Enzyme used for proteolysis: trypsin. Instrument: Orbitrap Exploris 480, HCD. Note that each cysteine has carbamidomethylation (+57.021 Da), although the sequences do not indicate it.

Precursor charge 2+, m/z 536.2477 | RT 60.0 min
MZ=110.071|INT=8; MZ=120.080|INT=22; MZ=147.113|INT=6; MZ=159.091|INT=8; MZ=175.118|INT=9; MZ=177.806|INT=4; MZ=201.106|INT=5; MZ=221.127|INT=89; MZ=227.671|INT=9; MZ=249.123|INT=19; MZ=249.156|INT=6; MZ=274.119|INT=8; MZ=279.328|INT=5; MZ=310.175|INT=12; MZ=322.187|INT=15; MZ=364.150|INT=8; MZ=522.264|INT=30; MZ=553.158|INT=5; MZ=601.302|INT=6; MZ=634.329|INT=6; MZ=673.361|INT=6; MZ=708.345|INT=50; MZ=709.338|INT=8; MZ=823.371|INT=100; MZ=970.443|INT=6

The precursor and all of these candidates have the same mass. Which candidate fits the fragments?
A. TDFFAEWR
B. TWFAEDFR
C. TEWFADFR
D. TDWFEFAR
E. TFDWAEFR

E: TFDWAEFR.

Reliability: confident, 99%
Peak labels: 823.371 (y6) | 221.127 (a2) | 708.345 (y5) | 522.264 (y4) | 120.080 (immonium F) | 249.123 (b2) | 322.187 (y2) | 175.118 (y1) | 364.150 (b3) | 159.091 (immonium W) | 970.443 (y7)